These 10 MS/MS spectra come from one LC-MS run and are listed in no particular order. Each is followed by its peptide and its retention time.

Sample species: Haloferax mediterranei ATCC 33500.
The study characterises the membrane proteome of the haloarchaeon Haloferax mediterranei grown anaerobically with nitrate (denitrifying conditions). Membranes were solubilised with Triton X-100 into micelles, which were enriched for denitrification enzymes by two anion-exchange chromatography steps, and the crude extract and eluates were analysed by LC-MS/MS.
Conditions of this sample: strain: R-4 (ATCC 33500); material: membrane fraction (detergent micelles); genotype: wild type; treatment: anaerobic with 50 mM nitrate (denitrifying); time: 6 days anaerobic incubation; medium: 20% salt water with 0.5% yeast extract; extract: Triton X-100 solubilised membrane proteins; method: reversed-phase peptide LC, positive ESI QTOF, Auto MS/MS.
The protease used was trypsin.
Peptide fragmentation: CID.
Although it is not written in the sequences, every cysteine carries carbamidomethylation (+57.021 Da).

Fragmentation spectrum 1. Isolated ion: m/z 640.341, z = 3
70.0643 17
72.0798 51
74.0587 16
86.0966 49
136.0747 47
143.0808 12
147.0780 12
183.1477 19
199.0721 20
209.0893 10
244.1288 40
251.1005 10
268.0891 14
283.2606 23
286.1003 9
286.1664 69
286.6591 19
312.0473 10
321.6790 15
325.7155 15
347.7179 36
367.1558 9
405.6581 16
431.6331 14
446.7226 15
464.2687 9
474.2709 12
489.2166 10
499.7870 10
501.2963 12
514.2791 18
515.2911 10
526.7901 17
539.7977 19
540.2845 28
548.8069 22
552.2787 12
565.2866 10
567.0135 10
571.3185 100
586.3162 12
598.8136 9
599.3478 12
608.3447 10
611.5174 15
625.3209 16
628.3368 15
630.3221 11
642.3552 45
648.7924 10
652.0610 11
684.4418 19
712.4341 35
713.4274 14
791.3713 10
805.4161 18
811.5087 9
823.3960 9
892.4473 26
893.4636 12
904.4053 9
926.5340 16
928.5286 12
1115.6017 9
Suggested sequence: LRLESLVDTSYAPLADR
Posterior probability: 90%
Annotated peaks:
70.0643 17 imm(P)
72.0798 51 imm(V)
74.0587 16 imm(T)
86.0966 49 imm(L/I)
136.0747 47 imm(Y)
143.0808 12 ?
147.0780 12 ?
183.1477 19 ?
199.0721 20 ?
209.0893 10 ?
244.1288 40 ?
251.1005 10 internal SY
268.0891 14 ?
283.2606 23 ?
286.1003 9 ?
286.1664 69 y5^2
286.6591 19 ?
312.0473 10 ?
321.6790 15 y6^2
325.7155 15 ?
347.7179 36 b6-18^2
367.1558 9 ?
405.6581 16 ?
431.6331 14 ?
446.7226 15 y8^2
464.2687 9 ?
474.2709 12 y4
489.2166 10 ?
499.7870 10 ?
501.2963 12 ?
514.2791 18 ?
515.2911 10 ?
526.7901 17 ?
539.7977 19 ?
540.2845 28 ?
548.8069 22 b10-18^2
552.2787 12 ?
565.2866 10 ?
567.0135 10 ?
571.3185 100 y5
586.3162 12 ?
598.8136 9 ?
599.3478 12 b5
608.3447 10 ?
611.5174 15 ?
625.3209 16 y6-17
628.3368 15 ?
630.3221 11 ?
642.3552 45 y6
648.7924 10 ?
652.0610 11 ?
684.4418 19 a6
712.4341 35 b6
713.4274 14 ?
791.3713 10 ?
805.4161 18 y7
811.5087 9 b7
823.3960 9 ?
892.4473 26 y8
893.4636 12 ?
904.4053 9 ?
926.5340 16 b8
928.5286 12 ?
1115.6017 9 ?
Recorded at 80.2 min

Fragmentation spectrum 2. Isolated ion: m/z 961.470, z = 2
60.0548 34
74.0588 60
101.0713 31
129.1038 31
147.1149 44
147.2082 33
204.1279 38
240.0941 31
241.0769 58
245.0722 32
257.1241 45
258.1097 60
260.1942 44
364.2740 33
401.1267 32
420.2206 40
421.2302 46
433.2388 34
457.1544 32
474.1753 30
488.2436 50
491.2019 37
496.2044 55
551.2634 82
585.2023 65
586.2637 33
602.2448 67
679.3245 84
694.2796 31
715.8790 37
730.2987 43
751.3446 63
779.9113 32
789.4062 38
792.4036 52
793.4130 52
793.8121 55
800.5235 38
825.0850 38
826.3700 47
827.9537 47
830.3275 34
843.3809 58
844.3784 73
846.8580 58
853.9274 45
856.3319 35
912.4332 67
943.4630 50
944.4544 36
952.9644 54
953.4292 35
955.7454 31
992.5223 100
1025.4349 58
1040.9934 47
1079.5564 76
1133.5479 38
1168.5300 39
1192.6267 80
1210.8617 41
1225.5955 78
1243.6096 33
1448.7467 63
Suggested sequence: TDEQQQLSSLLQMCLK
Posterior probability: 99%
Annotated peaks:
60.0548 34 ?
74.0588 60 a1
101.0713 31 imm(Q)
129.1038 31 ?
147.1149 44 y1
147.2082 33 ?
204.1279 38 ?
240.0941 31 ?
241.0769 58 ?
245.0722 32 ?
257.1241 45 internal QQ
258.1097 60 ?
260.1942 44 y2
364.2740 33 ?
401.1267 32 ?
420.2206 40 y3
421.2302 46 ?
433.2388 34 ?
457.1544 32 b4-17
474.1753 30 b4
488.2436 50 y8-17^2
491.2019 37 ?
496.2044 55 ?
551.2634 82 y4
585.2023 65 b5-17
586.2637 33 ?
602.2448 67 b5
679.3245 84 y5
694.2796 31 ?
715.8790 37 y12-18^2
730.2987 43 b6
751.3446 63 ?
779.9113 32 y13-18^2
789.4062 38 ?
792.4036 52 y6
793.4130 52 y6 13C
793.8121 55 ?
800.5235 38 ?
825.0850 38 ?
826.3700 47 b7-17
827.9537 47 ?
830.3275 34 ?
843.3809 58 b7
844.3784 73 ?
846.8580 58 ?
853.9274 45 ?
856.3319 35 ?
912.4332 67 ?
943.4630 50 ?
944.4544 36 ?
952.9644 54 parent-17^2
953.4292 35 ?
955.7454 31 ?
992.5223 100 y8
1025.4349 58 ?
1040.9934 47 ?
1079.5564 76 y9
1133.5479 38 ?
1168.5300 39 ?
1192.6267 80 y10
1210.8617 41 ?
1225.5955 78 b11-18
1243.6096 33 b11
1448.7467 63 y12
Recorded at 90.4 min

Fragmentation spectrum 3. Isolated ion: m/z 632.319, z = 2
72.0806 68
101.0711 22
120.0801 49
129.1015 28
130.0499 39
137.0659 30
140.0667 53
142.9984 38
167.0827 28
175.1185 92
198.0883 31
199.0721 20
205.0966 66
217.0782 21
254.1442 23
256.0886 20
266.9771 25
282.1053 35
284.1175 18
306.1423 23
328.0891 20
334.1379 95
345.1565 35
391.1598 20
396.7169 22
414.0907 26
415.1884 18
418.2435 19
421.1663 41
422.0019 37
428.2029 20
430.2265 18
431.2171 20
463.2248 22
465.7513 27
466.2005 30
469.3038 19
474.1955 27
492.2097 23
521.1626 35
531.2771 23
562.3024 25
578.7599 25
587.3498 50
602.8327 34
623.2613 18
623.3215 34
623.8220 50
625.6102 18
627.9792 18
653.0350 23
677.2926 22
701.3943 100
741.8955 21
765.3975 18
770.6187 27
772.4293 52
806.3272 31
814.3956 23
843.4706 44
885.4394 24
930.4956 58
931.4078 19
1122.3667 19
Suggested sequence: FGESAANAVLER
Posterior probability: 99%
Annotated peaks:
72.0806 68 imm(V)
101.0711 22 ?
120.0801 49 imm(F)
129.1015 28 ?
130.0499 39 ?
137.0659 30 ?
140.0667 53 ?
142.9984 38 ?
167.0827 28 ?
175.1185 92 y1
198.0883 31 ?
199.0721 20 ?
205.0966 66 b2
217.0782 21 ?
254.1442 23 ?
256.0886 20 ?
266.9771 25 ?
282.1053 35 ?
284.1175 18 ?
306.1423 23 a3
328.0891 20 ?
334.1379 95 b3
345.1565 35 ?
391.1598 20 ?
396.7169 22 ?
414.0907 26 ?
415.1884 18 ?
418.2435 19 ?
421.1663 41 b4
422.0019 37 ?
428.2029 20 ?
430.2265 18 ?
431.2171 20 ?
463.2248 22 ?
465.7513 27 y9^2
466.2005 30 ?
469.3038 19 ?
474.1955 27 b5-18
492.2097 23 b5
521.1626 35 ?
531.2771 23 ?
562.3024 25 ?
578.7599 25 ?
587.3498 50 y5
602.8327 34 ?
623.2613 18 ?
623.3215 34 parent-18^2
623.8220 50 parent-18^2 13C
625.6102 18 ?
627.9792 18 ?
653.0350 23 ?
677.2926 22 b7
701.3943 100 y6
741.8955 21 ?
765.3975 18 ?
770.6187 27 ?
772.4293 52 y7
806.3272 31 ?
814.3956 23 ?
843.4706 44 y8
885.4394 24 ?
930.4956 58 y9
931.4078 19 ?
1122.3667 19 ?
Recorded at 49.5 min

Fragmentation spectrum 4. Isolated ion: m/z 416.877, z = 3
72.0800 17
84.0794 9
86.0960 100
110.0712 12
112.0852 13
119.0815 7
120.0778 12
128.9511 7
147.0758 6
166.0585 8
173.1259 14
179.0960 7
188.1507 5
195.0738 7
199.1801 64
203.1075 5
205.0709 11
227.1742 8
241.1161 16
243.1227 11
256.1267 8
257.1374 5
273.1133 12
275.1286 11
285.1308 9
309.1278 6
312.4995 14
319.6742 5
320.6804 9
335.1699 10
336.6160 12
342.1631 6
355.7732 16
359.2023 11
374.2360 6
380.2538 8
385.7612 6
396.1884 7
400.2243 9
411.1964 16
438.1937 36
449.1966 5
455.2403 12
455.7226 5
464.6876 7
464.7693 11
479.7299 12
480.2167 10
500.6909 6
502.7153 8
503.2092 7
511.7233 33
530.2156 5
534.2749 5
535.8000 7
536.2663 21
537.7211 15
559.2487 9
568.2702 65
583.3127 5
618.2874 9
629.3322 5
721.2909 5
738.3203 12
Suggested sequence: ILFHGNSGTM[Oxidation]R
Posterior probability: 99%
Annotated peaks:
72.0800 17 ?
84.0794 9 ?
86.0960 100 imm(L/I)
110.0712 12 imm(H)
112.0852 13 imm(R-17)
119.0815 7 ?
120.0778 12 ?
128.9511 7 ?
147.0758 6 ?
166.0585 8 ?
173.1259 14 ?
179.0960 7 ?
188.1507 5 ?
195.0738 7 ?
199.1801 64 a2
203.1075 5 ?
205.0709 11 ?
227.1742 8 b2
241.1161 16 ?
243.1227 11 ?
256.1267 8 ?
257.1374 5 ?
273.1133 12 ?
275.1286 11 y5-18^2
285.1308 9 ?
309.1278 6 internal HGN
312.4995 14 ?
319.6742 5 ?
320.6804 9 ?
335.1699 10 ?
336.6160 12 ?
342.1631 6 ?
355.7732 16 ?
359.2023 11 y3-64
374.2360 6 ?
380.2538 8 ?
385.7612 6 ?
396.1884 7 ?
400.2243 9 ?
411.1964 16 parent-17^3
438.1937 36 y8^2
449.1966 5 ?
455.2403 12 b9-18^2
455.7226 5 b9-17^2
464.6876 7 ?
464.7693 11 ?
479.7299 12 y9-64^2
480.2167 10 y4
500.6909 6 ?
502.7153 8 y9-18^2
503.2092 7 y9-17^2
511.7233 33 y9^2
530.2156 5 ?
534.2749 5 ?
535.8000 7 ?
536.2663 21 y10-64^2
537.7211 15 ?
559.2487 9 ?
568.2702 65 y10^2
583.3127 5 ?
618.2874 9 ?
629.3322 5 ?
721.2909 5 y7-17
738.3203 12 y7
Recorded at 25.3 min

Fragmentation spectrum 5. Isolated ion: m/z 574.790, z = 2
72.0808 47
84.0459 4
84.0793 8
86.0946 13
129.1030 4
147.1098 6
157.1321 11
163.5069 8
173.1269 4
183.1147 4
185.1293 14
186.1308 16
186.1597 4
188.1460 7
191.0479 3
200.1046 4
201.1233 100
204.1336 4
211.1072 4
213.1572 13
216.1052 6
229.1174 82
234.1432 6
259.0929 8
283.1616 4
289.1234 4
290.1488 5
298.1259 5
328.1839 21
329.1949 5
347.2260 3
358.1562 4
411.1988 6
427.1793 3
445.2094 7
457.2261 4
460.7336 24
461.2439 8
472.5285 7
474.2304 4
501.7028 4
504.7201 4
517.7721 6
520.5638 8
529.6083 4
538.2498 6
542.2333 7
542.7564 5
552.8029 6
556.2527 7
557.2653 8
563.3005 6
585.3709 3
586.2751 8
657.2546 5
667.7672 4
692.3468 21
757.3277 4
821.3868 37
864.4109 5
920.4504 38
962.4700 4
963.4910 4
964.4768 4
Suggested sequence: DLVEETDLSK
Posterior probability: 99%
Annotated peaks:
72.0808 47 imm(V)
84.0459 4 ?
84.0793 8 imm(K-17)
86.0946 13 imm(L/I)
129.1030 4 y1-18
147.1098 6 ?
157.1321 11 ?
163.5069 8 ?
173.1269 4 ?
183.1147 4 ?
185.1293 14 ?
186.1308 16 ?
186.1597 4 ?
188.1460 7 ?
191.0479 3 ?
200.1046 4 ?
201.1233 100 a2
204.1336 4 ?
211.1072 4 b2-18
213.1572 13 internal LV
216.1052 6 ?
229.1174 82 b2
234.1432 6 y2
259.0929 8 internal EE
283.1616 4 ?
289.1234 4 ?
290.1488 5 ?
298.1259 5 ?
328.1839 21 b3
329.1949 5 ?
347.2260 3 y3
358.1562 4 internal VEE
411.1988 6 y7^2
427.1793 3 ?
445.2094 7 ?
457.2261 4 b4
460.7336 24 y8^2
461.2439 8 ?
472.5285 7 ?
474.2304 4 ?
501.7028 4 ?
504.7201 4 ?
517.7721 6 ?
520.5638 8 ?
529.6083 4 ?
538.2498 6 ?
542.2333 7 ?
542.7564 5 ?
552.8029 6 ?
556.2527 7 ?
557.2653 8 ?
563.3005 6 y5
585.3709 3 ?
586.2751 8 b5
657.2546 5 ?
667.7672 4 ?
692.3468 21 y6
757.3277 4 ?
821.3868 37 y7
864.4109 5 ?
920.4504 38 y8
962.4700 4 ?
963.4910 4 ?
964.4768 4 ?
Recorded at 42.6 min

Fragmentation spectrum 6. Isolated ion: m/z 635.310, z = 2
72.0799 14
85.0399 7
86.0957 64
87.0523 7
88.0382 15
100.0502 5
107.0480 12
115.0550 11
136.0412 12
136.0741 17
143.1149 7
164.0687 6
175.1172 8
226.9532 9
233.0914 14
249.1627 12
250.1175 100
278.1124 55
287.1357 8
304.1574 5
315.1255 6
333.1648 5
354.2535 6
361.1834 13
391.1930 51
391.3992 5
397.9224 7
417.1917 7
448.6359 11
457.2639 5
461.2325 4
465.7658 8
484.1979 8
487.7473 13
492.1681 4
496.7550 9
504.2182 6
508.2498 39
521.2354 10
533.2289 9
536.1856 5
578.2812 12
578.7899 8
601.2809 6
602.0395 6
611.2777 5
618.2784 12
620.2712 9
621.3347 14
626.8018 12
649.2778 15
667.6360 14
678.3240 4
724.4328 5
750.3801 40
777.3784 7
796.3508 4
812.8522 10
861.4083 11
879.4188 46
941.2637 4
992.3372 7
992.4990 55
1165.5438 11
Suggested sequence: NYLEELFGER
Posterior probability: 99%
Annotated peaks:
72.0799 14 ?
85.0399 7 ?
86.0957 64 imm(L/I)
87.0523 7 ?
88.0382 15 ?
100.0502 5 ?
107.0480 12 ?
115.0550 11 ?
136.0412 12 ?
136.0741 17 imm(Y)
143.1149 7 ?
164.0687 6 ?
175.1172 8 y1
226.9532 9 ?
233.0914 14 ?
249.1627 12 ?
250.1175 100 a2
278.1124 55 b2
287.1357 8 y2-17
304.1574 5 y2
315.1255 6 ?
333.1648 5 ?
354.2535 6 ?
361.1834 13 y3
391.1930 51 b3
391.3992 5 ?
397.9224 7 ?
417.1917 7 ?
448.6359 11 ?
457.2639 5 ?
461.2325 4 ?
465.7658 8 ?
484.1979 8 ?
487.7473 13 y8-18^2
492.1681 4 ?
496.7550 9 y8^2
504.2182 6 ?
508.2498 39 y4
521.2354 10 ?
533.2289 9 ?
536.1856 5 ?
578.2812 12 y9^2
578.7899 8 ?
601.2809 6 ?
602.0395 6 ?
611.2777 5 ?
618.2784 12 ?
620.2712 9 ?
621.3347 14 y5
626.8018 12 parent-17^2
649.2778 15 b5
667.6360 14 ?
678.3240 4 ?
724.4328 5 ?
750.3801 40 y6
777.3784 7 ?
796.3508 4 ?
812.8522 10 ?
861.4083 11 y7-18
879.4188 46 y7
941.2637 4 ?
992.3372 7 ?
992.4990 55 y8
1165.5438 11 ?
Recorded at 87.6 min

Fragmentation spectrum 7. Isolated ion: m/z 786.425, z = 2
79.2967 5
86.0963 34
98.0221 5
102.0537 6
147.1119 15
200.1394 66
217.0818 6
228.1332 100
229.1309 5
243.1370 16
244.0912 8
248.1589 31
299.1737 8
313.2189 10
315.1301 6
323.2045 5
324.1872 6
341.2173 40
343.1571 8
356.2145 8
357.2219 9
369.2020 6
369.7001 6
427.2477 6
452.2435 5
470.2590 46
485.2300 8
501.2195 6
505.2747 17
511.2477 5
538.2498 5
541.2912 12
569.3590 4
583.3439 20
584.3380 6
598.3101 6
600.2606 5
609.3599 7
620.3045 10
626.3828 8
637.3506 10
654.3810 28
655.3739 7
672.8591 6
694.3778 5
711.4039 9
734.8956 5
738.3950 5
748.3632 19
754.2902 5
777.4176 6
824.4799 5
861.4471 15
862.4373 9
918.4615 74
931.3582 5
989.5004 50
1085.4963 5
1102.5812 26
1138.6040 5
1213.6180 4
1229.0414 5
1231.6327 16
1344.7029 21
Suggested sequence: NILELAGIQDAWTK
Posterior probability: 99%
Annotated peaks:
79.2967 5 ?
86.0963 34 imm(L/I)
98.0221 5 ?
102.0537 6 imm(E)
147.1119 15 y1
200.1394 66 a2
217.0818 6 ?
228.1332 100 b2
229.1309 5 ?
243.1370 16 ?
244.0912 8 internal QD
248.1589 31 y2
299.1737 8 ?
313.2189 10 a3
315.1301 6 internal QDA
323.2045 5 b3-18
324.1872 6 b3-17
341.2173 40 b3
343.1571 8 ?
356.2145 8 internal ILE
357.2219 9 ?
369.2020 6 ?
369.7001 6 ?
427.2477 6 ?
452.2435 5 b4-18
470.2590 46 b4
485.2300 8 ?
501.2195 6 ?
505.2747 17 y4
511.2477 5 ?
538.2498 5 ?
541.2912 12 ?
569.3590 4 ?
583.3439 20 b5
584.3380 6 ?
598.3101 6 ?
600.2606 5 ?
609.3599 7 ?
620.3045 10 y5
626.3828 8 a6
637.3506 10 b6-17
654.3810 28 b6
655.3739 7 ?
672.8591 6 y12^2
694.3778 5 b7-17
711.4039 9 b7
734.8956 5 ?
738.3950 5 ?
748.3632 19 y6
754.2902 5 ?
777.4176 6 parent-18^2
824.4799 5 b8
861.4471 15 y7
862.4373 9 ?
918.4615 74 y8
931.3582 5 ?
989.5004 50 y9
1085.4963 5 ?
1102.5812 26 y10
1138.6040 5 b11
1213.6180 4 y11-18
1229.0414 5 ?
1231.6327 16 y11
1344.7029 21 y12
Recorded at 93.5 min

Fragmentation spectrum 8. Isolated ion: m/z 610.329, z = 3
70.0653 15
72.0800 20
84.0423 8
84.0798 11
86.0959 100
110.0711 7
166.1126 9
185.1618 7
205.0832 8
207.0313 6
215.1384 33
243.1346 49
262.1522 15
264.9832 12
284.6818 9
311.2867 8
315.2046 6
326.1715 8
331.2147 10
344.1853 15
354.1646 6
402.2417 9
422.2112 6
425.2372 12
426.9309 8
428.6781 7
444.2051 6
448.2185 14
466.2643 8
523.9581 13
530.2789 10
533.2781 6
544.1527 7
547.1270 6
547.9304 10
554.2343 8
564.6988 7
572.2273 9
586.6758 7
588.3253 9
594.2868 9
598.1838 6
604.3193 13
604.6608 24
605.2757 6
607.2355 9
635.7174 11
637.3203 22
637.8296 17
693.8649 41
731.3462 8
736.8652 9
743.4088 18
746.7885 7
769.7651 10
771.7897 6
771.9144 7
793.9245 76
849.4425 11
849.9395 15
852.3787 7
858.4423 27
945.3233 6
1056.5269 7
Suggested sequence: IETVLDVVGLSDAADRR
Posterior probability: 99%
Annotated peaks:
70.0653 15 ?
72.0800 20 imm(V)
84.0423 8 ?
84.0798 11 ?
86.0959 100 imm(L/I)
110.0711 7 ?
166.1126 9 y2^2
185.1618 7 ?
205.0832 8 ?
207.0313 6 ?
215.1384 33 a2
243.1346 49 b2
262.1522 15 ?
264.9832 12 ?
284.6818 9 ?
311.2867 8 ?
315.2046 6 ?
326.1715 8 b3-18
331.2147 10 y2
344.1853 15 b3
354.1646 6 ?
402.2417 9 ?
422.2112 6 ?
425.2372 12 b4-18
426.9309 8 ?
428.6781 7 ?
444.2051 6 ?
448.2185 14 ?
466.2643 8 ?
523.9581 13 ?
530.2789 10 y10^2
533.2781 6 ?
544.1527 7 ?
547.1270 6 ?
547.9304 10 ?
554.2343 8 ?
564.6988 7 ?
572.2273 9 ?
586.6758 7 ?
588.3253 9 y5
594.2868 9 ?
598.1838 6 ?
604.3193 13 parent-18^3
604.6608 24 parent-17^3
605.2757 6 ?
607.2355 9 ?
635.7174 11 ?
637.3203 22 y12^2
637.8296 17 ?
693.8649 41 y13^2
731.3462 8 ?
736.8652 9 ?
743.4088 18 y14^2
746.7885 7 ?
769.7651 10 ?
771.7897 6 ?
771.9144 7 ?
793.9245 76 y15^2
849.4425 11 y16-18^2
849.9395 15 y16-17^2
852.3787 7 ?
858.4423 27 y16^2
945.3233 6 ?
1056.5269 7 ?
Recorded at 83.1 min

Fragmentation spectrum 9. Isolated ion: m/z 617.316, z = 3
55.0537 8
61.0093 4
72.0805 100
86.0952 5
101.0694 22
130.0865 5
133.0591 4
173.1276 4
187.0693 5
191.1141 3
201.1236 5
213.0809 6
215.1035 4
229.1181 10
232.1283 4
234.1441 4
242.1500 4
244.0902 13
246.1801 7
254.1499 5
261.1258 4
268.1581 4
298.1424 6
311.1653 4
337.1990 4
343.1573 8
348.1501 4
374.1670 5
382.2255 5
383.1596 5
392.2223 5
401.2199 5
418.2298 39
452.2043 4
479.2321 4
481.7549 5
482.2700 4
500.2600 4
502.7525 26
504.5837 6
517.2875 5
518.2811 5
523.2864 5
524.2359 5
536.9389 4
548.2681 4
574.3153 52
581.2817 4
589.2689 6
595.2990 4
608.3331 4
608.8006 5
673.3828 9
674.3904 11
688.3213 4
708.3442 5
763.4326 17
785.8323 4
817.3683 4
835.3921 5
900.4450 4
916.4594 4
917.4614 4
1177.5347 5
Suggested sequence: LSAFETGEVDQVGVPSSK
Posterior probability: 90%
Annotated peaks:
55.0537 8 ?
61.0093 4 ?
72.0805 100 imm(V)
86.0952 5 imm(L/I)
101.0694 22 imm(Q)
130.0865 5 y1-17
133.0591 4 ?
173.1276 4 a2
187.0693 5 internal GE
191.1141 3 ?
201.1236 5 b2
213.0809 6 ?
215.1035 4 internal VD
229.1181 10 internal EV
232.1283 4 ?
234.1441 4 y2
242.1500 4 ?
244.0902 13 internal DQ
246.1801 7 ?
254.1499 5 b3-18
261.1258 4 ?
268.1581 4 ?
298.1424 6 ?
311.1653 4 ?
337.1990 4 y7^2
343.1573 8 internal VDQ
348.1501 4 ?
374.1670 5 ?
382.2255 5 ?
383.1596 5 ?
392.2223 5 y8-18^2
401.2199 5 y8^2
418.2298 39 y4
452.2043 4 ?
479.2321 4 ?
481.7549 5 ?
482.2700 4 ?
500.2600 4 ?
502.7525 26 ?
504.5837 6 ?
517.2875 5 ?
518.2811 5 ?
523.2864 5 ?
524.2359 5 ?
536.9389 4 ?
548.2681 4 b5
574.3153 52 y6
581.2817 4 ?
589.2689 6 ?
595.2990 4 ?
608.3331 4 ?
608.8006 5 ?
673.3828 9 y7
674.3904 11 ?
688.3213 4 b7-18
708.3442 5 ?
763.4326 17 ?
785.8323 4 ?
817.3683 4 b8-18
835.3921 5 b8
900.4450 4 ?
916.4594 4 y9
917.4614 4 y9 13C
1177.5347 5 b11
Recorded at 60.9 min

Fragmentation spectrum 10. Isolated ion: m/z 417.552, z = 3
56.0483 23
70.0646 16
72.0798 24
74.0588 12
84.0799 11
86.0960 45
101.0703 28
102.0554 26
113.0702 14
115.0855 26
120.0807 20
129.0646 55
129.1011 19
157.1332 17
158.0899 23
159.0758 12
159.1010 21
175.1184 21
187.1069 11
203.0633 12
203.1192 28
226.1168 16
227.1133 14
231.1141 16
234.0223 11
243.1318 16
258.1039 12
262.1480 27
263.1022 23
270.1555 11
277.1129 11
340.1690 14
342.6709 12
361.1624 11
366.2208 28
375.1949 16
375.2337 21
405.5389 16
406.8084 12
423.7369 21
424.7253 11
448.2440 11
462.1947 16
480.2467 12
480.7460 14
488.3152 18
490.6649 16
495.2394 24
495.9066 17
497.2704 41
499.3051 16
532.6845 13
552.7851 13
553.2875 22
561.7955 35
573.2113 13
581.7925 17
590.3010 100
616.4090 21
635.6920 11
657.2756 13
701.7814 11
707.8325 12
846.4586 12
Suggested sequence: AGEFDDKLISR
Posterior probability: 99%
Annotated peaks:
56.0483 23 ?
70.0646 16 ?
72.0798 24 ?
74.0588 12 ?
84.0799 11 imm(K-17)
86.0960 45 imm(L/I)
101.0703 28 a2
102.0554 26 imm(E)
113.0702 14 ?
115.0855 26 ?
120.0807 20 imm(F)
129.0646 55 b2
129.1011 19 ?
157.1332 17 ?
158.0899 23 y1-17
159.0758 12 ?
159.1010 21 ?
175.1184 21 y1
187.1069 11 ?
203.0633 12 ?
203.1192 28 ?
226.1168 16 ?
227.1133 14 ?
231.1141 16 ?
234.0223 11 ?
243.1318 16 ?
258.1039 12 b3
262.1480 27 y2
263.1022 23 internal FD
270.1555 11 ?
277.1129 11 ?
340.1690 14 ?
342.6709 12 ?
361.1624 11 ?
366.2208 28 y6^2
375.1949 16 ?
375.2337 21 y3
405.5389 16 ?
406.8084 12 ?
423.7369 21 y7^2
424.7253 11 ?
448.2440 11 ?
462.1947 16 ?
480.2467 12 ?
480.7460 14 ?
488.3152 18 y4
490.6649 16 ?
495.2394 24 b9^2
495.9066 17 ?
497.2704 41 y8^2
499.3051 16 ?
532.6845 13 ?
552.7851 13 y9-18^2
553.2875 22 y9-17^2
561.7955 35 y9^2
573.2113 13 ?
581.7925 17 y10-17^2
590.3010 100 y10^2
616.4090 21 y5
635.6920 11 ?
657.2756 13 ?
701.7814 11 ?
707.8325 12 ?
846.4586 12 y7
Recorded at 43.2 min